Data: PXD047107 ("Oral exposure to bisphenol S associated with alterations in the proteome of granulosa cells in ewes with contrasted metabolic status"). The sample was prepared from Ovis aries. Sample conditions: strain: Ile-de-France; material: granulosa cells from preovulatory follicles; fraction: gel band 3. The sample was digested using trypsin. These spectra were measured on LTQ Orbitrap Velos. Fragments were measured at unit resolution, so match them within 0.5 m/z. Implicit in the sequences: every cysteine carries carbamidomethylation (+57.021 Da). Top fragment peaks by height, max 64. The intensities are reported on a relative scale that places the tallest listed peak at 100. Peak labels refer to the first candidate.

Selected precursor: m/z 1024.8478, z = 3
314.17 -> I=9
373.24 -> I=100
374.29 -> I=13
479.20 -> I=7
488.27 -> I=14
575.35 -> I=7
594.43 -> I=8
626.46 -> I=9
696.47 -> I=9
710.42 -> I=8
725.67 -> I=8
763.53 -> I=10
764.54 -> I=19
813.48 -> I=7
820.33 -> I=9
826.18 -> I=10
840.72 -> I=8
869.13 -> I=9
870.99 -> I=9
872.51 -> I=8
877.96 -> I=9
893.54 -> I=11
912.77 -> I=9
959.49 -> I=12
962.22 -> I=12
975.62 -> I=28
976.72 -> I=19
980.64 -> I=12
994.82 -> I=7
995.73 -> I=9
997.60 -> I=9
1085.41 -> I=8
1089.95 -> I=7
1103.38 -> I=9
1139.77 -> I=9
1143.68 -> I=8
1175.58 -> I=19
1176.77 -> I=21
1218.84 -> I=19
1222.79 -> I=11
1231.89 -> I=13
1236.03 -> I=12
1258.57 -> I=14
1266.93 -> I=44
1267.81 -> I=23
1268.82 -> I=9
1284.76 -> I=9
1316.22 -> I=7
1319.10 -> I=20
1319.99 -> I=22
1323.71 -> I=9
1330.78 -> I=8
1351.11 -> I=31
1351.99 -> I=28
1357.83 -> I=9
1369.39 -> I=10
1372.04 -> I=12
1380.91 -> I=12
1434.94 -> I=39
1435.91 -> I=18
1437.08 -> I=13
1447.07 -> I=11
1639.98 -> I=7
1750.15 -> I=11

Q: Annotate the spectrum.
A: y3+ +PTR = 373.24, y4+ +D = 488.27, y6+ +KF = 763.53, y8+ +PD = 975.62, y10+ +SN = 1176.77, y11+ +F = 1323.71, y14++ +PAF = 820.33, y22++ = 1266.93, y23++ +V = 1316.22, b3+ +TLV = 314.17, b7+ = 725.67, b9+ +YA = 959.49, b12+ +M(+15.99)GR = 1319.99, b13+ +D = 1434.94, b16+ +PAF = 1750.15, b22+++ = 813.48, b24++ +FD = 1351.11, b6-H2O+ = 594.43, y3+ isotope = 374.29, y8+ isotope = 976.72, b13+ isotope = 1435.91

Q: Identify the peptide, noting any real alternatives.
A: TLVQVAIYAM(+15.99)GRDPAFFSNPDKFDPTR
Chance of being right: 99%

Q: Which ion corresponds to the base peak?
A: m/z 373.24 is labelled y3+, which refers to the last 3 residues (PTR), charge 1+.

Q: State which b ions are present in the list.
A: b3, b7, b9, b12, b13, b16, b22 and b24.

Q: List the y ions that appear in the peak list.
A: y3, y4, y6, y8, y10, y11, y14, y22 and y23.